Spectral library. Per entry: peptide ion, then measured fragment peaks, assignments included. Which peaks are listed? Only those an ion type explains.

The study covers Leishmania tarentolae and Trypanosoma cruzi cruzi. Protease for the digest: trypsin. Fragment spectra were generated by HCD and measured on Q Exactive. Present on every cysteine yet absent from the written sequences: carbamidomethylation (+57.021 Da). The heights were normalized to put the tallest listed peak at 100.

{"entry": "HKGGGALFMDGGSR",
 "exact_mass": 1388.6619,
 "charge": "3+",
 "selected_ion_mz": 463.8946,
 "peaks": {"104.05": [29, "imm. M"],"110.07": [22, "imm. H"],"112.09": [3, "imm. R-NH3"],"120.08": [100, "imm. F"],"158.09": [5, "y1-NH3+"],"175.12": [10, "y1+"],"219.08": [2, "int MD-CO"],"243.11": [4, "int GGGA"],"245.12": [4, "y2-NH3+"],"247.08": [2, "int MD"],"248.15": [2, "b2-H2O+"],"254.63": [3, "b6++"],"262.15": [2, "y2+"],"266.16": [10, "b2+"],"302.14": [2, "y3-NH3+"],"311.18": [4, "b7++"],"319.17": [5, "y3+"],"358.18": [2, "y4-H2O+"],"359.17": [3, "y4-NH3+"],"376.19": [69, "y4+"],"394.14": [2, "int FMD"],"473.21": [4, "y5-H2O+"],"474.19": [6, "y5-NH3+"],"480.27": [3, "a6+"],"490.25": [2, "b6-H2O+"],"491.22": [83, "y5+"],"508.26": [21, "b6+"],"593.35": [7, "a7+"],"603.34": [3, "b7-H2O+"],"604.26": [3, "y6-H2O+"],"621.35": [26, "b7+"],"622.26": [55, "y6+"],"768.41": [15, "b8+"]}}
Reliability: 99%

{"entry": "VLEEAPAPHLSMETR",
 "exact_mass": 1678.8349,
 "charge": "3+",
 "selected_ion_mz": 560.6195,
 "peaks": {"141.10": [10, "int AP-CO"],"169.10": [15, "int AP"],"173.09": [2, "int EA-CO"],"175.12": [9, "y1+"],"185.16": [100, "a2+"],"201.09": [4, "int EA"],"207.12": [5, "int PH-CO"],"213.09": [3, "int ET-H2O"],"213.16": [37, "b2+"],"215.14": [12, "int LE-CO"],"231.10": [7, "int ET"],"235.12": [21, "int PH"],"240.13": [5, "int APA"],"241.08": [9, "int EE-H2O"],"243.13": [16, "int LE"],"251.15": [2, "int HL"],"259.09": [18, "int EE"],"259.14": [2, "y2-NH3+"],"276.17": [30, "y2+"],"280.13": [3, "int EAP-H2O"],"298.14": [3, "int EAP"],"312.12": [7, "int EEA-H2O"],"330.13": [9, "int EEA"],"342.20": [4, "b3+"],"348.20": [3, "int PHL"],"372.18": [8, "int LEE"],"403.21": [3, "int PAPH"],"405.21": [2, "y3+"],"427.18": [2, "int EEAP"],"437.22": [6, "y7++"],"485.74": [22, "y8++"],"516.29": [2, "int PAPHL"],"521.26": [2, "y9++"],"536.25": [4, "y4+"],"569.79": [15, "y10++"],"605.30": [7, "y11++"],"623.28": [23, "y5+"],"660.82": [3, "y12-H2O++"],"669.83": [2, "y12++"],"695.32": [2, "int PHLSME"],"725.35": [4, "y13-H2O++"],"734.35": [5, "y13++"],"736.37": [26, "y6+"],"873.43": [9, "y7+"],"970.48": [45, "y8+"],"1041.51": [10, "y9+"],"1138.57": [24, "y10+"],"1209.60": [3, "y11+"]}}
Reliability: 99%

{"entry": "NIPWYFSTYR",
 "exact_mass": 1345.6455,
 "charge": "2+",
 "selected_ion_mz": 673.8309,
 "peaks": {"120.08": [3, "imm. F"],"136.08": [7, "imm. Y"],"158.09": [1, "y1-NH3+"],"159.09": [7, "imm. W"],"175.12": [8, "y1+"],"200.14": [100, "a2+"],"228.13": [12, "b2+"],"256.14": [35, "int PW-CO"],"284.14": [43, "int PW"],"321.16": [1, "y2-NH3+"],"322.16": [2, "int WY-CO"],"325.19": [1, "b3+"],"338.18": [2, "y2+"],"350.15": [1, "int WY"],"422.20": [1, "y3-NH3+"],"439.23": [2, "y3+"],"447.20": [9, "int PWY"],"503.23": [1, "y7-NH3++"],"526.26": [10, "y4+"],"560.27": [14, "y8++"],"594.27": [1, "int PWYF"],"819.37": [1, "y6-NH3+"],"836.39": [67, "y6+"],"1022.47": [30, "y7+"],"1101.51": [2, "y8-H2O+"],"1102.50": [3, "y8-NH3+"],"1119.53": [79, "y8+"]}}
Reliability: 99%

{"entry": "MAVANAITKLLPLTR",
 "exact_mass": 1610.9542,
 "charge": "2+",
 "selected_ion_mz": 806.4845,
 "peaks": {"158.09": [10, "y1-NH3+"],"175.09": [26, "a2+"],"175.12": [40, "y1+"],"185.13": [8, "int AI"],"186.09": [21, "int AN"],"203.08": [81, "b2+"],"215.14": [18, "int IT"],"230.15": [8, "int TK"],"242.15": [9, "int AVA"],"257.13": [18, "int ANA"],"302.15": [51, "b3+"],"373.19": [17, "b4+"],"469.27": [12, "y4-NH3+"],"470.21": [11, "b5-NH3+"],"486.30": [59, "y4+"],"541.24": [18, "b6-NH3+"],"558.27": [28, "b6+"],"599.39": [28, "y5+"],"712.47": [30, "y6+"],"840.57": [33, "y7+"],"941.62": [100, "y8+"],"1054.70": [40, "y9+"],"1125.73": [23, "y10+"],"1239.77": [27, "y11+"],"1310.82": [25, "y12+"]}}
Reliability: 99%

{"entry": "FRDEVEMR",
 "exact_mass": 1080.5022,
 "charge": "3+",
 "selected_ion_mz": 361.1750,
 "peaks": {"84.05": [35, "imm. E-H2O"],"88.04": [14, "imm. D"],"102.06": [43, "imm. E"],"104.05": [5, "imm. M"],"112.09": [13, "imm. R-NH3"],"120.08": [78, "imm. F"],"157.11": [5, "y1-H2O+"],"158.09": [29, "y1-NH3+"],"175.12": [100, "y1+"],"287.15": [15, "b2-NH3+"],"289.13": [8, "y2-NH3+"],"304.18": [20, "b2+"],"306.16": [73, "y2+"],"401.18": [6, "int RDE"],"417.19": [31, "y3-H2O+"],"419.20": [35, "b3+"],"435.20": [84, "y3+"],"520.25": [35, "a4+"],"534.27": [11, "y4+"],"548.25": [78, "b4+"],"647.32": [9, "b5+"]}}
Reliability: 99%